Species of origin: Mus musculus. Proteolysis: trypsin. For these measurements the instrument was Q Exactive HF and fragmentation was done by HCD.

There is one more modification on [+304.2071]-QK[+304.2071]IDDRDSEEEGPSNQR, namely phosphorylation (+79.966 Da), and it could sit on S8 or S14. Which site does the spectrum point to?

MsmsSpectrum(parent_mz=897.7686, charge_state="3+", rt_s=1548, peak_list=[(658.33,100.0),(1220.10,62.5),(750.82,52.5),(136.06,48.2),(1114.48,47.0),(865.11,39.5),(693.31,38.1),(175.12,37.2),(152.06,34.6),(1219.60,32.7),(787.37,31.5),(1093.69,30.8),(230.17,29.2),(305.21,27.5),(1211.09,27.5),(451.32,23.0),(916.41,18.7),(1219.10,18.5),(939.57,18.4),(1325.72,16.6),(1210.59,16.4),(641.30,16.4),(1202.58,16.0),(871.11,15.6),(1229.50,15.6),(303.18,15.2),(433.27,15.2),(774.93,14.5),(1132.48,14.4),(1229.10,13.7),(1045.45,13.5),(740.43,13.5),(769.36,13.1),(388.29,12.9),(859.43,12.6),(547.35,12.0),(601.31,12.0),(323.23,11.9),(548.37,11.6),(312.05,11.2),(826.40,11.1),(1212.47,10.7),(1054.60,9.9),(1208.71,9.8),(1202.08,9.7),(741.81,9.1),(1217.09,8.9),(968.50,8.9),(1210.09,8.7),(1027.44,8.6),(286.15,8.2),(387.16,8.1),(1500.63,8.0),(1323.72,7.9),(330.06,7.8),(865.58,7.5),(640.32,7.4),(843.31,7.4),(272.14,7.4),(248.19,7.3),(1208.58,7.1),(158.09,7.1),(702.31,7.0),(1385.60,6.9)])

Localized to S8: [+304.2071]-QK[+304.2071]IDDRDS[+79.9663]EEEGPSNQR. y6 at 658.33, y7 at 787.37 and y8 at 916.41 can be explained by S8 but not by S14.

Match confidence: very strong, 99%
Fragment matches:
- 158.09: y1-NH3
- 175.12: y1
- 272.14: internal DR
- 286.15: y2-NH3
- 303.18: y2
- 305.21: whole tag
- 387.16: internal DDR
- 433.27: b1
- 547.35: b4++
- 601.31: y5
- 640.32: y6-H2O
- 641.30: y6-NH3
- 658.33: y6
- 693.31: y12-H3PO4++
- 740.43: b7++
- 750.82: y13-H3PO4++
- 769.36: y7-H2O
- 774.93: b8-H3PO4++
- 787.37: y7
- 865.11: prec-H3PO4+++
- 865.58: b2
- 916.41: y8
- 968.50: b11-H3PO4++
- 1027.44: y9-H2O
- 1045.45: y9
- 1093.69: b4
- 1114.48: y10-H3PO4
- 1208.71: b5
- 1229.50: y11-H3PO4
- 1385.60: y12-H3PO4
- 1500.63: y13-H3PO4